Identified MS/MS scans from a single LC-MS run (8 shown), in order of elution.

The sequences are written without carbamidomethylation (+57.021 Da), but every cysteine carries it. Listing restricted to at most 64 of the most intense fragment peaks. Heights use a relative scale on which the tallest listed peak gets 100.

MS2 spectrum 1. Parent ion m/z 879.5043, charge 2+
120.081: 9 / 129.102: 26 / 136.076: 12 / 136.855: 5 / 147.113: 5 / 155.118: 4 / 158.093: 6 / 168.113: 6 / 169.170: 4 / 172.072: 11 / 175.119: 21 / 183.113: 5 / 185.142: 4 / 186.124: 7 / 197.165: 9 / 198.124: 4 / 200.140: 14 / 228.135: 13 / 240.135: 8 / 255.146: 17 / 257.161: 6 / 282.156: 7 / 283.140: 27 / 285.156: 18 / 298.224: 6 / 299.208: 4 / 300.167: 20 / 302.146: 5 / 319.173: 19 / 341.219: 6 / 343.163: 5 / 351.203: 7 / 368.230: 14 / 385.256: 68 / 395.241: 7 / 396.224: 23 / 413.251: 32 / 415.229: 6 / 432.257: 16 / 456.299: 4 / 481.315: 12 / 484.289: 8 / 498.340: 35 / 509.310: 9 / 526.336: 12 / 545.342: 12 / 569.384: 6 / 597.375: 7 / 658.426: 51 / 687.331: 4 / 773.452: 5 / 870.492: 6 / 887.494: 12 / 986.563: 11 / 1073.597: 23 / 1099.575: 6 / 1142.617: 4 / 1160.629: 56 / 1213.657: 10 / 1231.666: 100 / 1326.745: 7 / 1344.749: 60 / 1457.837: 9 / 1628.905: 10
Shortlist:
* KGNIIASSVNDIIIGSR selected as M+1 (0.99)
Calculated monoisotopic mass: 1755.9843 Da | Organism: Treponema denticola | Order not shown by the fragments: G15-S16
Fragment ions: {"y1-17": 158.093, "b2-18": 168.113, "GN internal": 172.072, "y1": 175.119, "b2": 186.124, "NI-28 internal": 200.140, "NI internal": 228.135, "b3-18": 282.156, "b3-17": 283.140, "GNI internal": 285.156, "b3": 300.167, "y3-17": 302.146, "y3": 319.173, "NII internal": 341.219, "NDI internal": 343.163, "a4": 385.256, "b4-18": 395.241, "b4-17": 396.224, "b4": 413.251, "y4-17": 415.229, "y4": 432.257, "a5": 498.340, "b5-17": 509.310, "b5": 526.336, "y5": 545.342, "b6": 597.375, "y6": 658.426, "y7": 773.452, "y8": 887.494, "y9": 986.563, "y10": 1073.597, "b11": 1099.575, "y11-18": 1142.617, "y11": 1160.629, "y12-18": 1213.657, "y12": 1231.666, "y13-18": 1326.745, "y13": 1344.749, "y14": 1457.837, "y16": 1628.905}

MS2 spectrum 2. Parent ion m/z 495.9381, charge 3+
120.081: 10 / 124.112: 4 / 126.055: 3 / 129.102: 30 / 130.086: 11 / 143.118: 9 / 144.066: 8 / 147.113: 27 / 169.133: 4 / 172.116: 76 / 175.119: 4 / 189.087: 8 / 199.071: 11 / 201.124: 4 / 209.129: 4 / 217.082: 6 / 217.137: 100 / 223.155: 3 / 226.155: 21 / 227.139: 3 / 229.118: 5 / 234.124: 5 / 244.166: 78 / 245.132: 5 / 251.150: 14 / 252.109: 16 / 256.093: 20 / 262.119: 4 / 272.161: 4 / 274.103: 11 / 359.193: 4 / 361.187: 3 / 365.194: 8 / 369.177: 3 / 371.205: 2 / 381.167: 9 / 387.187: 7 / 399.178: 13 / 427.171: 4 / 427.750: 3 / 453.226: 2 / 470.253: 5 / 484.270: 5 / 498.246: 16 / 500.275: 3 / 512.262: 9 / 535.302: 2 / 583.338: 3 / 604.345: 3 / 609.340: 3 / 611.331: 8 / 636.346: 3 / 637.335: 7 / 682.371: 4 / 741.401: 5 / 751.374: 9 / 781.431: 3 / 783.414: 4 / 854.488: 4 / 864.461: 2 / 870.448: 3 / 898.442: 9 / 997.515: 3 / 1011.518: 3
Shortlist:
* MIDTGILHNFVPK selected as M+1 (0.99)
Calculated monoisotopic mass: 1483.7857 Da | Organism: Treponema denticola | Order not shown by the fragments: M1-I2, D3-I6, F10-V11
Fragment ions: {"F immonium": 120.081, "y1-18": 129.102, "y1-17": 130.086, "y1": 147.113, "a2": 217.137, "y2-18": 226.155, "y2-17": 227.139, "y2": 244.166, "b2": 245.132, "DTG-18 internal": 256.093, "TGI internal": 272.161, "DTG internal": 274.103, "NFV internal": 361.187, "LHN internal": 365.194, "y6^2": 371.205, "IDTG internal": 387.187, "HNF internal": 399.178, "y7^2": 427.750, "b9^2": 498.246, "LHNF internal": 512.262, "y5": 604.345, "y6": 741.401, "y7": 854.488}

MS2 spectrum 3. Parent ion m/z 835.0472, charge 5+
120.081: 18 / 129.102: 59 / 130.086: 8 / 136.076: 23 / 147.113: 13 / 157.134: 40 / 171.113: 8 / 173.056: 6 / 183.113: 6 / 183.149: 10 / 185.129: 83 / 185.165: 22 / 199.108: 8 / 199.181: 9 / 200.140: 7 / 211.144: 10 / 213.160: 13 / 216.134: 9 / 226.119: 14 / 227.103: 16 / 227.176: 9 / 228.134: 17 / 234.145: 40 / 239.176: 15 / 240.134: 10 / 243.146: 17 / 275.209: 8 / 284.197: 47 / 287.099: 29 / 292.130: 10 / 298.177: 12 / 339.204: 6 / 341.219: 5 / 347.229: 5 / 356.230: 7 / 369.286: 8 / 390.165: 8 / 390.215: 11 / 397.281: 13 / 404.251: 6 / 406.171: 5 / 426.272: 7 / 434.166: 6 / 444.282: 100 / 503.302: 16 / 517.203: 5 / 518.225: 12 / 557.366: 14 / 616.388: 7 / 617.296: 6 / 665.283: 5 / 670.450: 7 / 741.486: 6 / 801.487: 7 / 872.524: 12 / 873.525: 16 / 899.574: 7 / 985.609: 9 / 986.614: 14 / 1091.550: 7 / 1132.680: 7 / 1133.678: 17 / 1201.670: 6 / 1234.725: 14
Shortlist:
* IAVILNKFPEYQVQVEGHANTTTGTEKEETTALLPLSK selected as M+1 (0.85)
Calculated monoisotopic mass: 4169.1896 Da | Organism: Treponema denticola | Order not shown by the fragments: I1-A2, L5-F8, P9-K27, E28-T31
Fragment ions: {"F immonium": 120.081, "y1-18": 129.102, "y1-17": 130.086, "Y immonium": 136.076, "y1": 147.113, "a2": 157.134, "AV internal": 171.113, "LP-28 internal": 183.149, "b2": 185.129, "VI-28 internal": 185.165, "PE-28 internal": 199.108, "IL-28 internal": 199.181, "LN-28 internal": 200.140, "LP internal": 211.144, "VI internal": 213.160, "y2-18": 216.134, "PE internal": 227.103, "IL internal": 227.176, "LN internal": 228.134, "y2": 234.145, "NK internal": 243.146, "b3": 284.197, "YQ internal": 292.130, "PLS internal": 298.177, "ILN internal": 341.219, "y3": 347.229, "LNK internal": 356.230, "a4": 369.286, "PEY internal": 390.165, "NKF internal": 390.215, "b4": 397.281, "y4-18": 426.272, "y4": 444.282, "LNKF internal": 503.302, "PEYQ internal": 518.225, "y5": 557.366, "PEYQV internal": 617.296, "y6": 670.450, "y7": 741.486, "b8": 899.574, "y11": 1201.670}

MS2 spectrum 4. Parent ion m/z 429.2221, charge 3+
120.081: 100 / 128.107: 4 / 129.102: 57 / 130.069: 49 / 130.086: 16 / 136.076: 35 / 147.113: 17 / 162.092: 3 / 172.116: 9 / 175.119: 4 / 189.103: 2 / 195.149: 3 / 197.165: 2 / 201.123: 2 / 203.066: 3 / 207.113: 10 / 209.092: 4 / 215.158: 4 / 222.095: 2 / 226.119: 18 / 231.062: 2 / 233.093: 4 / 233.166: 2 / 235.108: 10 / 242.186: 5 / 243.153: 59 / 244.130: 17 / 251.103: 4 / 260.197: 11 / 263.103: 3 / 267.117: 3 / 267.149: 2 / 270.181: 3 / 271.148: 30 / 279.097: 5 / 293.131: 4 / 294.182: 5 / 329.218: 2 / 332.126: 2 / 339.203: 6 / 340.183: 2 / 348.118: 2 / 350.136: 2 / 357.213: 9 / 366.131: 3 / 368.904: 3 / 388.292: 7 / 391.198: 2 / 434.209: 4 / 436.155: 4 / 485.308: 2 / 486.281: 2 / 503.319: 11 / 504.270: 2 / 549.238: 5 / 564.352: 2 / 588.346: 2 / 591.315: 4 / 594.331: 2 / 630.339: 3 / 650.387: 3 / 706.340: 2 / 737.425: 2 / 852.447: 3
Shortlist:
* (+26.02)-IMYDSFDKIK (0.90)
Calculated monoisotopic mass: 1284.6424 Da | Organism: Treponema denticola | Order not shown by the fragments: I1-M2
Fragment ions: {"F immonium": 120.081, "y1-18": 129.102, "y1-17": 130.086, "Y immonium": 136.076, "y1": 147.113, "DS internal": 203.066, "SF-28 internal": 207.113, "SF internal": 235.108, "y2-18": 242.186, "a2": 243.153, "DK internal": 244.130, "YD-28 internal": 251.103, "y2": 260.197, "FD internal": 263.103, "b2": 271.148, "YD internal": 279.097, "DSF-18 internal": 332.126, "YDS-18 internal": 348.118, "DSF internal": 350.136, "DKI internal": 357.213, "YDS internal": 366.131, "y3": 388.292, "FDK internal": 391.198, "b3": 434.209, "y4-18": 485.308, "y4": 503.319, "b4": 549.238, "y5": 650.387, "y6": 737.425, "y7": 852.447}

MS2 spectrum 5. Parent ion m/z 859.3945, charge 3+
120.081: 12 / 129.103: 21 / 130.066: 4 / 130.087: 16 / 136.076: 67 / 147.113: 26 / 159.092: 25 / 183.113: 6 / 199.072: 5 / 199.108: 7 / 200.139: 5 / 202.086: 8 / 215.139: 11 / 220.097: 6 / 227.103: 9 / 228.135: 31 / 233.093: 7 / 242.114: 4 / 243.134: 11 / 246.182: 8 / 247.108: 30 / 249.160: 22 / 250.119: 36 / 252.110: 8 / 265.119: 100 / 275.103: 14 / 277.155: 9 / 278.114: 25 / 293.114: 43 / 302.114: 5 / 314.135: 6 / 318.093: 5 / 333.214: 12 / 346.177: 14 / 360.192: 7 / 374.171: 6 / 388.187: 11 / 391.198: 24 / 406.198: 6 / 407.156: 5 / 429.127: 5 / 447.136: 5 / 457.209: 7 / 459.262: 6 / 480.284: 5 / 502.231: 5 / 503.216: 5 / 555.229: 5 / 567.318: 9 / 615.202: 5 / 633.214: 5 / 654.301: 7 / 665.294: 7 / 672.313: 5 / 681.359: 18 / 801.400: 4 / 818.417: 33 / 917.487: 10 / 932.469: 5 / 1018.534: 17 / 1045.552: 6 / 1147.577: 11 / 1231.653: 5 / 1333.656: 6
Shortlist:
* EYINYIESDDWETVHNSFSVK selected as M+1 (0.99)
Calculated monoisotopic mass: 2574.1551 Da | Organism: Treponema denticola | Order not shown by the fragments: E1-Y2, N4-D10
Fragment ions: {"F immonium": 120.081, "y1-18": 129.103, "y1-17": 130.087, "Y immonium": 136.076, "y1": 147.113, "W immonium": 159.092, "IN-28 internal": 200.139, "IE-28 internal": 215.139, "IN internal": 228.135, "IE internal": 243.134, "y2": 246.182, "YI-28 internal": 249.160, "NY-28 internal": 250.119, "HN internal": 252.110, "a2": 265.119, "b2-18": 275.103, "YI internal": 277.155, "NY internal": 278.114, "b2": 293.114, "DW internal": 302.114, "SDD internal": 318.093, "y3": 333.214, "b3-18": 388.187, "YIN internal": 391.198, "b3": 406.198, "ESDD internal": 447.136, "y4": 480.284, "b4-18": 502.231, "b4-17": 503.216, "y5": 567.318, "b5-18": 665.294, "y6": 681.359, "y7": 818.417, "y8": 917.487, "y9": 1018.534, "y10": 1147.577, "y11": 1333.656}

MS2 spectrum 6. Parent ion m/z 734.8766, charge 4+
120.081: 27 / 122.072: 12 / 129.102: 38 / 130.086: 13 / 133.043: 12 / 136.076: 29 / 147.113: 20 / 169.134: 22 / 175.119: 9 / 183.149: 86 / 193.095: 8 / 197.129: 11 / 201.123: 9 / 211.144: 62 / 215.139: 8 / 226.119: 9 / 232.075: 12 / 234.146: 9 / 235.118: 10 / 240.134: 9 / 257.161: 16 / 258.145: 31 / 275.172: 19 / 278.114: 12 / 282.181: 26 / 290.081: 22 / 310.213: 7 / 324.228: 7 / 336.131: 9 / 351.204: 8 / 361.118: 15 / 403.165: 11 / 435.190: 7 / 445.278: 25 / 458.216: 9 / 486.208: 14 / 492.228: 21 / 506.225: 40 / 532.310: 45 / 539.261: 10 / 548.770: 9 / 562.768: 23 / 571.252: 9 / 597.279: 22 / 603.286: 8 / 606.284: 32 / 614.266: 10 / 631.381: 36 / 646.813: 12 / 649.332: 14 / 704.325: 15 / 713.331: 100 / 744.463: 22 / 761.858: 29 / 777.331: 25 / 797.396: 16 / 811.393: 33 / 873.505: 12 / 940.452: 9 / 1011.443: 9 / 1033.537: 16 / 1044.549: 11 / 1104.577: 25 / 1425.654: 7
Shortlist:
* GYGAHGAYPHLSVDPVPIACEIVSGLQK selected as M+1 (0.99)
Calculated monoisotopic mass: 2934.4698 Da | Organism: Treponema denticola | Order not shown by the fragments: G1-G3, A4-H5, G6-A7, P9-H10, V13-D14, P17-I18, G25-L26
Fragment ions: {"y1-18": 129.102, "y1-17": 130.086, "C(cam) immonium": 133.043, "Y immonium": 136.076, "y1": 147.113, "PV-28 internal": 169.134, "PI-28 internal": 183.149, "a2": 193.095, "PV internal": 197.129, "LS internal": 201.123, "PI internal": 211.144, "AC internal": 232.075, "PH internal": 235.118, "y2-18": 257.161, "y2-17": 258.145, "y2": 275.172, "b3": 278.114, "PIA internal": 282.181, "CE internal": 290.081, "VPI internal": 310.213, "ACE internal": 361.118, "CEI internal": 403.165, "y4": 445.278, "a5": 458.216, "b5": 486.208, "b10^2": 506.225, "y5": 532.310, "b11^2": 562.768, "PIACE internal": 571.252, "b12-18^2": 597.279, "b12^2": 606.284, "b7": 614.266, "y6": 631.381, "b13-18^2": 646.813, "PHLSVD internal": 649.332, "b14-18^2": 704.325, "b14^2": 713.331, "y7": 744.463, "b15^2": 761.858, "b8": 777.331, "b16^2": 811.393, "y8": 873.505, "b10": 1011.443, "y9": 1033.537, "y10": 1104.577, "b14": 1425.654}

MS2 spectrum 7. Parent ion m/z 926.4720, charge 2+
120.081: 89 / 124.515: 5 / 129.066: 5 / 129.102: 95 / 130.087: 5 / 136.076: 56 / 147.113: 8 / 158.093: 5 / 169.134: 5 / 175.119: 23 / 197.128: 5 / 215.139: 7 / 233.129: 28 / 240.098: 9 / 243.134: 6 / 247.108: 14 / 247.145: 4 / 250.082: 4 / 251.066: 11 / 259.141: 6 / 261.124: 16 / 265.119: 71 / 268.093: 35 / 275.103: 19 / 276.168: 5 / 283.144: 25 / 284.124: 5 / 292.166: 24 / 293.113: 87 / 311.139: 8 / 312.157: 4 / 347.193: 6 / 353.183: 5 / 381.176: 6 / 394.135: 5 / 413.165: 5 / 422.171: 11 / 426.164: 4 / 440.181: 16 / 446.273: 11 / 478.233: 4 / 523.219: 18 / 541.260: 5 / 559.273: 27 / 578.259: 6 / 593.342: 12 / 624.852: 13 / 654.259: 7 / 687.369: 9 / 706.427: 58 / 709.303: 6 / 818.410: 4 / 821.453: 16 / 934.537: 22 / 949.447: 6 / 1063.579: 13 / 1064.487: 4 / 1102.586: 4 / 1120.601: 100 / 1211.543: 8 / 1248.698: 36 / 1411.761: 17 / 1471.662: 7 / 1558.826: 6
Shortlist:
* EYFYKGELDLFGLTR selected as M+1 (0.99)
Calculated monoisotopic mass: 1849.9251 Da | Organism: Treponema denticola | Order not shown by the fragments: E1-Y2, G12-L13
Fragment ions: {"F immonium": 120.081, "Y immonium": 136.076, "y1-17": 158.093, "y1": 175.119, "LT-18 internal": 197.128, "LT internal": 215.139, "EL internal": 243.134, "y2-17": 259.141, "a2": 265.119, "b2-18": 275.103, "y2": 276.168, "YF-28 internal": 283.144, "YK internal": 292.166, "b2": 293.113, "YF internal": 311.139, "b3-18": 422.171, "b3": 440.181, "y4": 446.273, "YKGE internal": 478.233, "y5": 593.342, "y11^2": 624.852, "y6": 706.427, "y7": 821.453, "y8": 934.537, "y9": 1063.579, "y10-18": 1102.586, "y10": 1120.601, "y11": 1248.698, "y12": 1411.761, "y13": 1558.826}

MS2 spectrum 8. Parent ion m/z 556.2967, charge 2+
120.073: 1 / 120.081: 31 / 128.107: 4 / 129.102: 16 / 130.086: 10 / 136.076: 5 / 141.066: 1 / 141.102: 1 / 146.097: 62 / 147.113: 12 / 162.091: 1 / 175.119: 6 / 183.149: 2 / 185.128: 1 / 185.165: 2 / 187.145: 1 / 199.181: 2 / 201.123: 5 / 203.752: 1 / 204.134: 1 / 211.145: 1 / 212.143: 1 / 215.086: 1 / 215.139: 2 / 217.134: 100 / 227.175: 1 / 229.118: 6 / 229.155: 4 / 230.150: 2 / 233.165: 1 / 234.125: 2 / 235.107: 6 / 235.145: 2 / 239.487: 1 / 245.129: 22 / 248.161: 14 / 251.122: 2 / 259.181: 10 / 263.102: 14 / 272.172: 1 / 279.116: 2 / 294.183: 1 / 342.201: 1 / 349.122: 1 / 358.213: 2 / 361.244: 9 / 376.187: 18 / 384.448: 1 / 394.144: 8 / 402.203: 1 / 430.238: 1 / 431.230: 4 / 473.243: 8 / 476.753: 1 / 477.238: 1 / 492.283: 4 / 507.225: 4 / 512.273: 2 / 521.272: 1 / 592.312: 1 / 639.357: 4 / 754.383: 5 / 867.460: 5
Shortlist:
* (+26.02)-AFIDFMLTK (0.90)
Calculated monoisotopic mass: 1110.5784 Da | Organism: Treponema denticola | Order not shown by the fragments: A1-F2
Fragment ions: {"F immonium": 120.081, "y1-18": 129.102, "y1-17": 130.086, "y1": 147.113, "LT-28 internal": 187.145, "ID-28 internal": 201.123, "LT internal": 215.139, "a2": 217.134, "ID internal": 229.118, "y2-18": 230.150, "DF-28 internal": 235.107, "b2": 245.129, "y2": 248.161, "FM-28 internal": 251.122, "DF internal": 263.102, "FM internal": 279.116, "b3": 358.213, "y3": 361.244, "FID internal": 376.187, "DFM internal": 394.144, "b4": 473.243, "y4": 492.283, "IDFM internal": 507.225, "y5": 639.357, "y6": 754.383, "y7": 867.460}

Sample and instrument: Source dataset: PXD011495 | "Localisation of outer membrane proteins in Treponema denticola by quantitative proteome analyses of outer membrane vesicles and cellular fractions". The specimen is from Treponema denticola ATCC 35405. Proteolysis: trypsin. Instrument: Q Exactive; fragmentation: HCD.